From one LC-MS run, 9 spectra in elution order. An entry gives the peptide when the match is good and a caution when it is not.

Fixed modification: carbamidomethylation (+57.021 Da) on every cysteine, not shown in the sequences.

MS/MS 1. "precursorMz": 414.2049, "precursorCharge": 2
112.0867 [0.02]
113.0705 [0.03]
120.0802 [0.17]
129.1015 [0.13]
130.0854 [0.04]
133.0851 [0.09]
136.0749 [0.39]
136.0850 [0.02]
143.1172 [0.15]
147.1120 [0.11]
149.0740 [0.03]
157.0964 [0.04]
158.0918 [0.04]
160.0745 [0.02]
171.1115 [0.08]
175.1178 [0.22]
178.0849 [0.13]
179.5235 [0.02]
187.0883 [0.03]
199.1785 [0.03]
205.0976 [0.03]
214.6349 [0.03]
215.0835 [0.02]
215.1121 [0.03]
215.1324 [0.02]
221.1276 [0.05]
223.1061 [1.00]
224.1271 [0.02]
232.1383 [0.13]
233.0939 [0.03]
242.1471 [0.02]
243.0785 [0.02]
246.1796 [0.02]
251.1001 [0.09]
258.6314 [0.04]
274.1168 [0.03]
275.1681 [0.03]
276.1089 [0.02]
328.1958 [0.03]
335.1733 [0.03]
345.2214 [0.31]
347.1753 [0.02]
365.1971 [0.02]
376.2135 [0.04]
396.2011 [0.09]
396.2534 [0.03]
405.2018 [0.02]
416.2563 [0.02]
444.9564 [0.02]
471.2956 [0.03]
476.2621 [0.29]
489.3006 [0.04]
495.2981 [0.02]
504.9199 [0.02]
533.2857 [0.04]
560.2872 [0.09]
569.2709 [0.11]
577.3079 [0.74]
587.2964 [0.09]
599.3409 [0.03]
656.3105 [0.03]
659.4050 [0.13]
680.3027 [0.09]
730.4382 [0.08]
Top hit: SYTMLGR
Match confidence: very high, 99%
Other contenders: none in contention
Modifications: none | Monoisotopic mass: 826.4007 Da | Observed mass: 826.395 Da
Annotated peaks: Imm-R-NH3 at 112.0867, Imm-Y at 136.0749, internal LG-CO at 143.1172, y1-NH3 at 158.0918, internal LG at 171.1115, y1 at 175.1178, internal TM-CO at 205.0976, internal TM-H2O at 215.0835, y2-NH3 at 215.1121, a2 at 223.1061, y2 at 232.1383, internal TM at 233.0939, b2 at 251.1001, y3-NH3 at 328.1958, y3 at 345.2214, precursor-H2O++ at 405.2018, y4 at 476.2621, y5-NH3 at 560.2872, y5 at 577.3079

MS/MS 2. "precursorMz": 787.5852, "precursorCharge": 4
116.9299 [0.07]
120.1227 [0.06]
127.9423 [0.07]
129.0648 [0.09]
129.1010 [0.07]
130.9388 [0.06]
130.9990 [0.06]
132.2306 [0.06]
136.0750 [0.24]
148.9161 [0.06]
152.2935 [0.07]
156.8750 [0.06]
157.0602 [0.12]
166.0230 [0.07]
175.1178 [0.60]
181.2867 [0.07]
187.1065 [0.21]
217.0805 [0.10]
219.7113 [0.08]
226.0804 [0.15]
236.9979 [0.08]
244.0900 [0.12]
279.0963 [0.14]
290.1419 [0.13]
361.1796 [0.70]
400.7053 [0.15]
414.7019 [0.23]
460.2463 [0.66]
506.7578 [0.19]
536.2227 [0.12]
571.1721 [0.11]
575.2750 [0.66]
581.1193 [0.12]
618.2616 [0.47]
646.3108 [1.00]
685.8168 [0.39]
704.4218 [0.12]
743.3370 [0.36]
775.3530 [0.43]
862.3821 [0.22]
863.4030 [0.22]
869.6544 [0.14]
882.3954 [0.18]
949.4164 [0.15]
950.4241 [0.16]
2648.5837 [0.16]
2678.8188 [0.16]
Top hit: DVEHHPLLAENDNYDSSSSSSSEADVADR isolated at M+1
Match confidence: high, 85%
Other contenders: none in contention
Modifications: none | Monoisotopic mass: 3145.3344 Da | Observed mass: 3146.312 Da (M+1 peak)
Annotated peaks: Imm-Y at 136.0750, y1 at 175.1178, a2 at 187.1065, internal SE at 217.0805, internal EN-H2O at 226.0804, internal EN at 244.0900, internal YD at 279.0963, y2 at 290.1419, y3 at 361.1796, b7++ at 414.7019, y4 at 460.2463, b9++ at 506.7578, y5 at 575.2750, b5 at 618.2616, y6 at 646.3108, b12++ at 685.8168, y7 at 775.3530, y8 at 862.3821, y9 at 949.4164, y9 13C at 950.4241

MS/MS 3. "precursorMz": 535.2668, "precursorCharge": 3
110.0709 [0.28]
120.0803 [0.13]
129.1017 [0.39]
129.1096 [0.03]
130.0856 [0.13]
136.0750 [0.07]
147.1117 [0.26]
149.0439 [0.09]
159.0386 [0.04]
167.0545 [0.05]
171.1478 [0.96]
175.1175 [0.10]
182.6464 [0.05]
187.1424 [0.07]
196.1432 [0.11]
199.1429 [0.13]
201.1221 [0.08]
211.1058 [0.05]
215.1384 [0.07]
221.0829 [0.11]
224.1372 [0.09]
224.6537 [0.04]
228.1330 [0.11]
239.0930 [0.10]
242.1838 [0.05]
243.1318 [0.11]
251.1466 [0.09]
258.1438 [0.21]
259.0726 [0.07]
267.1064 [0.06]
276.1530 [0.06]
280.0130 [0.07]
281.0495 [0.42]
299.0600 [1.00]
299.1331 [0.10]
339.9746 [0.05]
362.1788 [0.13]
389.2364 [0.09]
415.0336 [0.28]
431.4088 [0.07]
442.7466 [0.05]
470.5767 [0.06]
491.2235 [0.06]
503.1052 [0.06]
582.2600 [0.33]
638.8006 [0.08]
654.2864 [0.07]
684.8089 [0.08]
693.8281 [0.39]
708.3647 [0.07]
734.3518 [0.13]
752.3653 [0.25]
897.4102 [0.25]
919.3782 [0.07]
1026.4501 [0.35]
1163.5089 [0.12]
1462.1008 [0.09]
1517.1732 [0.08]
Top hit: VVQLHEYSEELEK isolated at M+1
Match confidence: high, 90%
Other contenders: none in contention
Modifications: none | Monoisotopic mass: 1601.7937 Da | Observed mass: 1602.779 Da (M+1 peak)
Annotated peaks: Imm-H at 110.0709, y1-H2O at 129.1017, y1-NH3 at 130.0856, Imm-Y at 136.0750, y1 at 147.1117, a2 at 171.1478, b2 at 199.1429, internal EL-CO at 215.1384, internal VQ at 228.1330, internal EL at 243.1318, internal LH at 251.1466, y2-H2O at 258.1438, internal HE at 267.1064, y2 at 276.1530, y3 at 389.2364, y9++ at 582.2600, y10++ at 638.8006, y11-H2O++ at 693.8281, y6 at 734.3518, y12++ at 752.3653, y7 at 897.4102, y8 at 1026.4501, y9 at 1163.5089

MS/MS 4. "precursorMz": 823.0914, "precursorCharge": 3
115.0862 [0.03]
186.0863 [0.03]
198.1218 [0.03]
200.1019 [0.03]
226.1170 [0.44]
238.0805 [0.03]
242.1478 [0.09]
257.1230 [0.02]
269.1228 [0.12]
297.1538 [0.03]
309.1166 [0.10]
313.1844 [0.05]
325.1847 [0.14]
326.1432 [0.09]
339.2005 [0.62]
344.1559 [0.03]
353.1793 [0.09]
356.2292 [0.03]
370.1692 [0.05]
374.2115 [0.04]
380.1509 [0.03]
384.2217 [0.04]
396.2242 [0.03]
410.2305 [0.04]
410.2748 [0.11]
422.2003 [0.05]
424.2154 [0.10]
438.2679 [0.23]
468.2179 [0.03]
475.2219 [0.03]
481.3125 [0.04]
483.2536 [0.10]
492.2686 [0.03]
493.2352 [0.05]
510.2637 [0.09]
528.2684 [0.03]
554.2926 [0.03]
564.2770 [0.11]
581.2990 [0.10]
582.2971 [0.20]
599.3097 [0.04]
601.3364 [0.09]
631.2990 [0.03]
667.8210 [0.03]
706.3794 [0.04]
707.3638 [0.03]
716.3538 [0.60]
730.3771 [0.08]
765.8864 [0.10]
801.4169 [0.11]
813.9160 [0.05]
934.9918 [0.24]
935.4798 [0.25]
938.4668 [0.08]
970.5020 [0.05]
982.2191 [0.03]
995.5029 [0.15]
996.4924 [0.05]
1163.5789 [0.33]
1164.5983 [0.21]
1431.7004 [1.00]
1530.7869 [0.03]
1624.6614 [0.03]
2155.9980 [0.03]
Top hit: ASQGALAPQLVPGNPAGHAEQVQAR
Match confidence: very high, 99%
Other contenders: none in contention
Modifications: none | Monoisotopic mass: 2466.2728 Da | Observed mass: 2466.252 Da
Annotated peaks: internal QG at 186.0863, internal PQ-CO at 198.1218, internal QA at 200.1019, internal PQ at 226.1170, internal QL at 242.1478, internal QGA at 257.1230, b3-H2O at 269.1228, internal APQ at 297.1538, internal GALA at 313.1844, b4-H2O at 326.1432, internal PQL at 339.2005, b4 at 344.1559, y3 at 374.2115, internal PQLV at 438.2679, b6-H2O at 510.2637, b6 at 528.2684, b7-H2O at 581.2990, y11++ at 582.2971, b7 at 599.3097, y5 at 601.3364, y13++ at 667.8210, y14++ at 716.3538, y6 at 730.3771, y15++ at 765.8864, y7 at 801.4169, y16-NH3++ at 813.9160, y18++ at 934.9918, y8 at 938.4668, y19++ at 970.5020, y9 at 995.5029, y11 at 1163.5789, y14 at 1431.7004, y15 at 1530.7869

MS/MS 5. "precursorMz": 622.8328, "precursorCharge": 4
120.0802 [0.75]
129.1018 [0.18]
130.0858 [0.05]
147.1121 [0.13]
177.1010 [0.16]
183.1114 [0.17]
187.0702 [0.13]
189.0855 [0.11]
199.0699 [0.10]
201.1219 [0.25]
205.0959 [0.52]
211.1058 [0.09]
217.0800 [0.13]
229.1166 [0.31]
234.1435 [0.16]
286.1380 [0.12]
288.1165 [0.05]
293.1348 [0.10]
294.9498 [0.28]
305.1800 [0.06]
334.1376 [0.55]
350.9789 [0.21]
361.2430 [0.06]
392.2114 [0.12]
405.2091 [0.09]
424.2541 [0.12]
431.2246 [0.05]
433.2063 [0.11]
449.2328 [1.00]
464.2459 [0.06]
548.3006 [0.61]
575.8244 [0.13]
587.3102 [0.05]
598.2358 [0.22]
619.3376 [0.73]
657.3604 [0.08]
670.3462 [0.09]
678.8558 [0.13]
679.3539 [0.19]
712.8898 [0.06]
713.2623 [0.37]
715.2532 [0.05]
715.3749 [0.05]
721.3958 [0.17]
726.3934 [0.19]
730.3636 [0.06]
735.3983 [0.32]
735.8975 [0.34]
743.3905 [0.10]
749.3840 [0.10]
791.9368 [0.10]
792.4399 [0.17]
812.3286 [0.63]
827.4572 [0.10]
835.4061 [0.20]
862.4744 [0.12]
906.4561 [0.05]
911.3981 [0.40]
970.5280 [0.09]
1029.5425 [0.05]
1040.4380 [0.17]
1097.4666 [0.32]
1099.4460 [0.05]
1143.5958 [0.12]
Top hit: EVVTAKDGRTEVALLASEAVGSASK
Match confidence: very high, 99%
Other contenders: none in contention
Modifications: none | Monoisotopic mass: 2487.3180 Da | Observed mass: 2487.302 Da
Annotated peaks: y1-H2O at 129.1018, y1-NH3 at 130.0858, y1 at 147.1121, a2 at 201.1219, b2-H2O at 211.1058, b2 at 229.1166, y2 at 234.1435, internal ASE at 288.1165, y3 at 305.1800, y4 at 392.2114, y5-H2O at 431.2246, y5 at 449.2328, y6 at 548.3006, y7 at 619.3376, b13-NH3++ at 670.3462, b13++ at 678.8558, b13++ 13C at 679.3539, b14-H2O++ at 726.3934, y8-H2O at 730.3636, b14++ at 735.3983, b14++ 13C at 735.8975, b7 at 743.3905, b15++ at 791.9368, b15++ 13C at 792.4399, b16++ at 827.4572, y9 at 835.4061

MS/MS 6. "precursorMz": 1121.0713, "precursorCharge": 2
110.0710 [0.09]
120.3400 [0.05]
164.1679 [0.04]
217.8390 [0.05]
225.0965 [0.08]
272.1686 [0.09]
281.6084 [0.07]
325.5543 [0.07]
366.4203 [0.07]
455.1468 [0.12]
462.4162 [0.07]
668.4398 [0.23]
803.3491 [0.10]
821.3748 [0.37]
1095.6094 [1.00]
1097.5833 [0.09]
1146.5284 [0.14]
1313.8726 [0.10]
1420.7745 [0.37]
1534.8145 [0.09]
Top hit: HSDDGPVLPLDPQSDLGIIPR
Match confidence: high, 90%
Other contenders: none in contention
Modifications: none | Monoisotopic mass: 2240.1437 Da | Observed mass: 2240.128 Da
Annotated peaks: Imm-H at 110.0710, b2 at 225.0965, y2 at 272.1686, b4 at 455.1468, y6 at 668.4398, b8-H2O at 803.3491, b8 at 821.3748, y10 at 1095.6094, b11 at 1146.5284, y13 at 1420.7745

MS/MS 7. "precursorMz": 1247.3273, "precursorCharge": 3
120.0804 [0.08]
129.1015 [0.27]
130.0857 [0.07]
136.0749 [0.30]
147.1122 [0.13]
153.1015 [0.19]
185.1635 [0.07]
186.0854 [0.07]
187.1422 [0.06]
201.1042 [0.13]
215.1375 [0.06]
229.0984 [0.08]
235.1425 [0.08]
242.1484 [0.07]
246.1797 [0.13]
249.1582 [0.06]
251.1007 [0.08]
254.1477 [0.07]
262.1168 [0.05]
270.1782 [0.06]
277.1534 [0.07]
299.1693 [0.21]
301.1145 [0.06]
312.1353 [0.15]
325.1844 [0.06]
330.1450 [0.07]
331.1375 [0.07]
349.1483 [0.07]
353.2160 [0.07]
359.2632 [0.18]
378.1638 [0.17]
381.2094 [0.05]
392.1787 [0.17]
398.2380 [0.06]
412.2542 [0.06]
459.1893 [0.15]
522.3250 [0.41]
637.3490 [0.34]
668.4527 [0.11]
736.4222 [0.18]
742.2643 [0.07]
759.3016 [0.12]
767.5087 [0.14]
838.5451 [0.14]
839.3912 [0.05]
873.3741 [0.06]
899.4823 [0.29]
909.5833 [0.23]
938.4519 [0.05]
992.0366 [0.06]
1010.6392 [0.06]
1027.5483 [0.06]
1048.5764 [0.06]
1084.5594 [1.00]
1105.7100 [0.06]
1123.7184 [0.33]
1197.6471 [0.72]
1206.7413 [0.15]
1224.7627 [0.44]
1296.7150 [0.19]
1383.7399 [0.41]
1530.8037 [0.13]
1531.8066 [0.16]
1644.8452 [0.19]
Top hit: KKLQGLVAATITPMTENGEINFSVIGQYVDYLVK
Match confidence: very high, 99%
Other contenders: none in contention
Modifications: none | Monoisotopic mass: 3738.9906 Da | Observed mass: 3738.960 Da
Annotated peaks: Imm-F at 120.0804, b2++ at 129.1015, y1-NH3 at 130.0857, Imm-Y at 136.0749, y1 at 147.1122, internal QG at 186.0854, internal TI-CO at 187.1422, internal PM-CO at 201.1042, internal TI at 215.1375, internal PM at 229.0984, internal LQ at 242.1484, y2 at 246.1797, internal YL-CO at 249.1582, internal NF at 262.1168, internal GLV at 270.1782, internal YL at 277.1534, internal LQG at 299.1693, internal ENG at 301.1145, internal TPM-H2O at 312.1353, internal TPM at 330.1450, internal NFS-H2O at 331.1375, internal NFS at 349.1483, y3 at 359.2632, internal YVD at 378.1638, internal DYL at 392.1787, internal QGLV at 398.2380, internal LQGL at 412.2542, internal PMTE at 459.1893, y4 at 522.3250, y5 at 637.3490, y6 at 736.4222, b7 at 767.5087, b8 at 838.5451, y7 at 899.4823, b9 at 909.5833, b19++ at 992.0366, b10 at 1010.6392, y8 at 1027.5483, b20++ at 1048.5764, y9 at 1084.5594, b11-H2O at 1105.7100, b11 at 1123.7184, y10 at 1197.6471, b12-H2O at 1206.7413, b12 at 1224.7627, y11 at 1296.7150, y12 at 1383.7399, y13 at 1530.8037, y13 13C at 1531.8066, y14 at 1644.8452

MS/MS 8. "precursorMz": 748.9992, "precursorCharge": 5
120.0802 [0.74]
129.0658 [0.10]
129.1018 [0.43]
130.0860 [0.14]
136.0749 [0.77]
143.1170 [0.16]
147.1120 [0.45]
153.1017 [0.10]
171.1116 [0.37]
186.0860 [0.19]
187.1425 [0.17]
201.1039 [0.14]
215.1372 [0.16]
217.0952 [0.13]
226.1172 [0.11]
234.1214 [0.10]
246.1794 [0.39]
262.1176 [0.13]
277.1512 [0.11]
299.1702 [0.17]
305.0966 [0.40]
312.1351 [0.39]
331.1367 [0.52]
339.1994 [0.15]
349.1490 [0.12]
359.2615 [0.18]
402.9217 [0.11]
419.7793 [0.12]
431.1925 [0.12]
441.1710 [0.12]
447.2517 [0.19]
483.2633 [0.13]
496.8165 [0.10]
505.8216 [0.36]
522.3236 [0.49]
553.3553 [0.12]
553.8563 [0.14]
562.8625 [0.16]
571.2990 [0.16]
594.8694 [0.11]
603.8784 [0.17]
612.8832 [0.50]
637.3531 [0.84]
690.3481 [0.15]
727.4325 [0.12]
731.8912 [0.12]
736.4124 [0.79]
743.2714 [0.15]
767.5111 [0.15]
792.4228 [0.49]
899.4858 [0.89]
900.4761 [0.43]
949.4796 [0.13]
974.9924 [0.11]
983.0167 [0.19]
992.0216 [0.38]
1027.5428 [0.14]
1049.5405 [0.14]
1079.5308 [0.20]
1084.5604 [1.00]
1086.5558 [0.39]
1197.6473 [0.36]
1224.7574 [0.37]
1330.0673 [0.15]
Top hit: KKLQGLVAATITPMTENGEINFSVIGQYVDYLVK isolated at M+1
Match confidence: moderate, 75%
Other contenders: KKLQGLVAATITPMTENGEIN(deam)FSVIGQYVDYLVK (very low, 10%)
A deamidated peptide is hard to tell from a heavier isotope of the unmodified one.
Observed mass: 3739.960 Da (M+1 peak)
Annotated peaks (best match): Imm-F at 120.0802, b2++ at 129.1018, y1-NH3 at 130.0860, Imm-Y at 136.0749, internal GL-CO at 143.1170, y1 at 147.1120, internal GL at 171.1116, internal QG at 186.0860, internal TI-CO at 187.1425, internal TI at 215.1372, internal NF-CO at 234.1214, y2 at 246.1794, internal NF at 262.1176, internal YL at 277.1512, internal LQG at 299.1702, internal NFS-H2O at 331.1367, internal NFS at 349.1490, y3 at 359.2615, b8++ at 419.7793, internal TPMT at 431.1925, b10-H2O++ at 496.8165, b10++ at 505.8216, y4 at 522.3236, b11-H2O++ at 553.3553, b11-NH3++ at 553.8563, b12-H2O++ at 603.8784, b12++ at 612.8832, y5 at 637.3531, y6 at 736.4124, b7 at 767.5111, y7 at 899.4858, b19-H2O++ at 983.0167, b19++ at 992.0216, y8 at 1027.5428, y9 at 1084.5604, y10 at 1197.6473, b12 at 1224.7574

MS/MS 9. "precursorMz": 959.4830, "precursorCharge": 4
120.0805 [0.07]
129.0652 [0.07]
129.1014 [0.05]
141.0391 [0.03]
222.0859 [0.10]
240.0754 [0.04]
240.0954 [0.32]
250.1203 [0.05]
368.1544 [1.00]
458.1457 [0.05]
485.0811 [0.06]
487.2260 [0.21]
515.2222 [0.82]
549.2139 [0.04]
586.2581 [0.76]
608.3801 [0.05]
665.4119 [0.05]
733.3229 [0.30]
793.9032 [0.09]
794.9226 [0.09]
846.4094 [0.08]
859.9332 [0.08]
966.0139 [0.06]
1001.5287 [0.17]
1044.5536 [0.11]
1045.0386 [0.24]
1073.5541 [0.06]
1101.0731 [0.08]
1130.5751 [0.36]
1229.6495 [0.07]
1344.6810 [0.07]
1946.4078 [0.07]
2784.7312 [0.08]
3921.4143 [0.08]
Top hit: (pyro)-QQQFAFLFGVDEQLLSALVMGATGAVGSTYNYLGKK
Match confidence: high, 90%
Other contenders: none in contention
Modifications: cyclisation to pyroglutamate on the N-terminus | Monoisotopic mass: 3833.9338 Da | Observed mass: 3833.903 Da
Annotated peaks: Imm-F at 120.0805, internal GA at 129.0652, y1-H2O at 129.1014, b2-H2O at 222.0859, b2 at 240.0954, b3 at 368.1544, a4 at 487.2260, b4 at 515.2222, b5 at 586.2581, y5 at 608.3801, b6 at 733.3229, y16++ at 793.9032, b7 at 846.4094, y21++ at 1044.5536, y9 at 1073.5541, y22++ at 1101.0731, y10 at 1130.5751, y11 at 1229.6495

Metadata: The sample under study is from Homo sapiens. Protease: trypsin. Fragmented using HCD.